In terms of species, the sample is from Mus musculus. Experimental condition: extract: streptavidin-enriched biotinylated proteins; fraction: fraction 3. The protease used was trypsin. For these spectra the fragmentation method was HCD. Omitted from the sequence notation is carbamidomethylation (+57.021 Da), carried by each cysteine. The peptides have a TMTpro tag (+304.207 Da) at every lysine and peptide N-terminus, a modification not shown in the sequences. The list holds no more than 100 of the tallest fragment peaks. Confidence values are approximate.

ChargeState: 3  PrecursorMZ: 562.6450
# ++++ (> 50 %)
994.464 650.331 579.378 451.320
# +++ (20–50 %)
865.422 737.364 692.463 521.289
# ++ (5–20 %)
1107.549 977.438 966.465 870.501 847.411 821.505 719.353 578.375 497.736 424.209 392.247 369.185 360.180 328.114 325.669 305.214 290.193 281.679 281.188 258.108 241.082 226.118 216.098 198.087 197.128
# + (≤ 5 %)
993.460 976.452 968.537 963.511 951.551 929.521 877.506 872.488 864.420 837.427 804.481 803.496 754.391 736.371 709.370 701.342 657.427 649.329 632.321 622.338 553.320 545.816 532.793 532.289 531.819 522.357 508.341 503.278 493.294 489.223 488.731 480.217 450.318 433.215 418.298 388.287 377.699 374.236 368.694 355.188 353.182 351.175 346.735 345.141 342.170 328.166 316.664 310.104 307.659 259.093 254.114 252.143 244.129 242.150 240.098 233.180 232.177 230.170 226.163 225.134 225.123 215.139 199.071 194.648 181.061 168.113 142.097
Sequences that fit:
#1 SEESQEIQK - confident
Modifications: only the fixed ones; Calculated mass: 1684.9129 Da; Precursor error: +0.2 ppm; Matched intensity: 73%; Bonds covered: 8 of 8; Source protein: Rho-associated protein kinase 2 (Rock2, P70336); Location: 439-447; Species: Mus musculus; Neutral mass: 1684.913 Da; Residues the ladder does not order: none
Peaks accounted for:
y2	579.378
b6	994.464
y1	451.320
b3	650.331
b5	865.422
y3	692.463
b4	737.364
b2	521.289
b4-H2O	719.353
int(SQ)	216.098
y2-NH3++	281.679
int(QE)	258.108
int(EE-H2O)	241.082
y4	821.505
b7	1107.549
tag ion	305.214
int(SQ-H2O)	198.087
b1	392.247
y2++	290.193
b5-H2O	847.411
b6-NH3	977.438
a6	966.465
a5	837.427
y3++	346.735
int(ESQ)	345.141
int(IQ)	242.150
a3	622.338
y4-H2O	803.496
b3-H2O	632.321
a4	709.370
b6-H2O	976.452
int(QE-H2O)	240.098
y4-NH3	804.481
y1++	226.163
a2	493.294
b2-H2O	503.278
int(EE)	259.093